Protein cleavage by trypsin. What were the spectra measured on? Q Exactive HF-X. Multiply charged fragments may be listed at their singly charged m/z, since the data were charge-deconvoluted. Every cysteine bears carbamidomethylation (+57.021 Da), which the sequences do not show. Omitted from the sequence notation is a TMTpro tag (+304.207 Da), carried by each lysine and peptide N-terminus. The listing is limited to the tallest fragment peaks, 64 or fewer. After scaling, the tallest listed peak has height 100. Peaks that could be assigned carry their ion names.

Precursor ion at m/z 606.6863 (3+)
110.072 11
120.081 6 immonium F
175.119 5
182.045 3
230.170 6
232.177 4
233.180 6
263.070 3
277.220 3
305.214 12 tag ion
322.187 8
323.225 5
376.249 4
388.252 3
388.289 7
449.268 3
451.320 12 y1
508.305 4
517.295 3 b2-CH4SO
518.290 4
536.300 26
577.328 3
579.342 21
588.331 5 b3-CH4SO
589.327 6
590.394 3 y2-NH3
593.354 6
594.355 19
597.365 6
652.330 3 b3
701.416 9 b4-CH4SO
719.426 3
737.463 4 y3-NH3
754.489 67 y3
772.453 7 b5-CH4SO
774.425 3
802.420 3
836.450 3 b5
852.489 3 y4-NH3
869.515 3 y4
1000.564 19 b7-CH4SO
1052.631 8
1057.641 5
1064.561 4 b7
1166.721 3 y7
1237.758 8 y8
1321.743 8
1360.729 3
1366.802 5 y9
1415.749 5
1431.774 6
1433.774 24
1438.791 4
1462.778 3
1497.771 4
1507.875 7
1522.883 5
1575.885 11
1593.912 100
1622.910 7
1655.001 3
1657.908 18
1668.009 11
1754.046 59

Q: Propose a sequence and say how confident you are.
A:
  M[+15.9949]EALALDFRK | 99%

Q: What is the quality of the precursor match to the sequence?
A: m/z (calc) = 606.6862; error = +0.2 ppm.